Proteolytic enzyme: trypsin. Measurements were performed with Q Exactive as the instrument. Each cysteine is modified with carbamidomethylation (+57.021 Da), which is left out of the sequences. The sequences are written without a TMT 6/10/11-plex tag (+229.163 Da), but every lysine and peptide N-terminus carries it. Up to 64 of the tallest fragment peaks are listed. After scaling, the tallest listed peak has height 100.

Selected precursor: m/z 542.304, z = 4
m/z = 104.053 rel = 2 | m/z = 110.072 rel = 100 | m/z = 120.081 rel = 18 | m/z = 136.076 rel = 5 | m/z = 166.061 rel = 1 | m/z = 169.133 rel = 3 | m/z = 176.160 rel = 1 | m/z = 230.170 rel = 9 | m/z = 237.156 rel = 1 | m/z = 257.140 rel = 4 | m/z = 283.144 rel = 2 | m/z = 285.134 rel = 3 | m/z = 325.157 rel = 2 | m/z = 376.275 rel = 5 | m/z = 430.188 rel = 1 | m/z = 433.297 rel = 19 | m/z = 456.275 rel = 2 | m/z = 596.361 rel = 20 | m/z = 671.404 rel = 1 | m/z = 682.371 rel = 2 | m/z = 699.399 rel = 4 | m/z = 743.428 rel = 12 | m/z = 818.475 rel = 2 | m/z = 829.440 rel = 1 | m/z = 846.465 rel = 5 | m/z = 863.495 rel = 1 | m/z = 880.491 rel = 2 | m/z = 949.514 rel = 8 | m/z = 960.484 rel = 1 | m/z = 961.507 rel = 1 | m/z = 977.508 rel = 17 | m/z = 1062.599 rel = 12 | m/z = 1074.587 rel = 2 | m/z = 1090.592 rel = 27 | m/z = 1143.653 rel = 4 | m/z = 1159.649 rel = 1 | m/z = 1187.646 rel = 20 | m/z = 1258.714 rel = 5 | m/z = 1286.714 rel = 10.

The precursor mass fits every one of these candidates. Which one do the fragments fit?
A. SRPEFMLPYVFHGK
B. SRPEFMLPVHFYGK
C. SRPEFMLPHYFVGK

B

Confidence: 0.99
Identified fragments: 104.05 (imm(M)) | 110.07 (imm(H)) | 120.08 (imm(F)) | 136.08 (imm(Y)) | 230.17 (tag ion) | 237.16 (b(2)++) | 257.14 (internal HF-CO) | 285.13 (internal HF) | 376.28 (y(1)) | 433.30 (y(2)) | 456.28 (b(2)-NH3) | 596.36 (y(3)) | 671.40 (a(4)) | 682.37 (b(4)-NH3) | 699.40 (b(4)) | 743.43 (y(4)) | 818.48 (a(5)) | 829.44 (b(5)-NH3) | 846.47 (b(5)) | 880.49 (y(5)) | 949.51 (a(6)) | 960.48 (b(6)-NH3) | 977.51 (b(6)) | 1062.60 (a(7)) | 1090.59 (b(7)) | 1159.65 (a(8)) | 1187.65 (b(8)) | 1258.71 (a(9)) | 1286.71 (b(9))